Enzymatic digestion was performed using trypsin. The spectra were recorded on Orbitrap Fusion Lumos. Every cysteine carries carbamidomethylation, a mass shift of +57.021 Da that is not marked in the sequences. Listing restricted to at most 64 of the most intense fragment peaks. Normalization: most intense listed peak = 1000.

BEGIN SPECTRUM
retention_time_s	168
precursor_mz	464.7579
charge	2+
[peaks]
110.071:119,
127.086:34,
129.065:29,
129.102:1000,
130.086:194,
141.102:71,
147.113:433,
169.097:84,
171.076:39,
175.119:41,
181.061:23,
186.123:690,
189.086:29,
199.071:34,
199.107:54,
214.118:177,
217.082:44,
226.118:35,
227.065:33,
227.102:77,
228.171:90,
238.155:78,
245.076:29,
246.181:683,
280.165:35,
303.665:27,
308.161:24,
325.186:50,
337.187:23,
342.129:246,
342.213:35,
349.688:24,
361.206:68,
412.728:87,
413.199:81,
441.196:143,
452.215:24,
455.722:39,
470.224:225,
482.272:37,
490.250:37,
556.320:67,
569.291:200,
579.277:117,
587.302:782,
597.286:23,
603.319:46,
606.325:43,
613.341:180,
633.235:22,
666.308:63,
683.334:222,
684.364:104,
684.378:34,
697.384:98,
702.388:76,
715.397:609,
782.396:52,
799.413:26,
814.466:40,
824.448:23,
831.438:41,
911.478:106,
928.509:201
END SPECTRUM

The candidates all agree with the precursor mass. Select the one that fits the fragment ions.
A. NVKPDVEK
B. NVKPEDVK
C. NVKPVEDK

Chosen: B (NVKPEDVK). Matches among the b and y ions: 8 for A, 11 for B and 8 for C.

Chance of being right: 0.99
What each peak is: {"y1": 147.11, "y2": 246.18, "y3": 361.21, "y4": 490.25, "y5": 587.30, "y6": 715.40, "y7": 814.47, "b2": 214.12, "b3": 342.21, "b6": 683.33, "b7": 782.40, "y1-H2O": 129.10, "y1-NH3": 130.09, "y2-H2O": 228.17, "y5-H2O": 569.29, "y6-H2O": 697.38, "y6-NH3(2+)": 349.69, "b3-NH3": 325.19, "b6-NH3": 666.31, "a2": 186.12, "parent": 928.51, "int PE-CO": 199.11, "int ED-CO": 217.08, "int ED-H2O": 227.07, "int PE": 227.10, "int ED": 245.08, "int PED": 342.13, "int PEDV": 441.20, "int KPED": 470.22}